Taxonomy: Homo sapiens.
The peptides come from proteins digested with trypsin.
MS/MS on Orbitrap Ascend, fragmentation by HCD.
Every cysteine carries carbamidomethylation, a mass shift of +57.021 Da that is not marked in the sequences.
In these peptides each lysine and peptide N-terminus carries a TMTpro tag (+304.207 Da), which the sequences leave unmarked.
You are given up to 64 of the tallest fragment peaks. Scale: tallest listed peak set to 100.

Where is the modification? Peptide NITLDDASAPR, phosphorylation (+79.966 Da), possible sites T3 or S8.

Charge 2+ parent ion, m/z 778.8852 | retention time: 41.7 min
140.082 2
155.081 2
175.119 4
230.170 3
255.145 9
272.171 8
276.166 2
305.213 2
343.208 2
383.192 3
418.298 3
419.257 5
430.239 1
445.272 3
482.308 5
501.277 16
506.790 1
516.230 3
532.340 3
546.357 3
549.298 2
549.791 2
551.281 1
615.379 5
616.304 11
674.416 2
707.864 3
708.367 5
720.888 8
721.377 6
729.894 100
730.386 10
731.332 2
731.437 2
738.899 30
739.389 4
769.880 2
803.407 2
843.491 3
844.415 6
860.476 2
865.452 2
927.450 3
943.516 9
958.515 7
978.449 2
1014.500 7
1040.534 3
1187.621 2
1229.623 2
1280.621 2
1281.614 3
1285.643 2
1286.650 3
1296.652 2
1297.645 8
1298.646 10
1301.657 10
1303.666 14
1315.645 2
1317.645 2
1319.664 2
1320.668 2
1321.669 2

Modification site T3, peptide NIT(ph)LDDASAPR. There is a fit between y5 at 501.277, y6 at 616.304 and y8 at 844.415 and T3, and none between y5 at 501.277, y6 at 616.304 and y8 at 844.415 and S8.

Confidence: firm, 99%
Identified fragments: [(729.894, "precursor-H3PO4++"), (501.277, "y5"), (616.304, "y6"), (255.145, "y2-NH3"), (272.171, "y2"), (958.515, "b6-H3PO4"), (844.415, "y8"), (615.379, "b3-H3PO4"), (419.257, "b1"), (175.119, "y1"), (843.491, "b5-H3PO4"), (927.450, "y9-H3PO4"), (532.340, "b2"), (1040.534, "y10-H3PO4"), (731.332, "y7"), (305.213, "tag ion"), (769.880, "precursor-H2O++"), (1187.621, "b9-H3PO4"), (343.208, "y3"), (430.239, "y4")]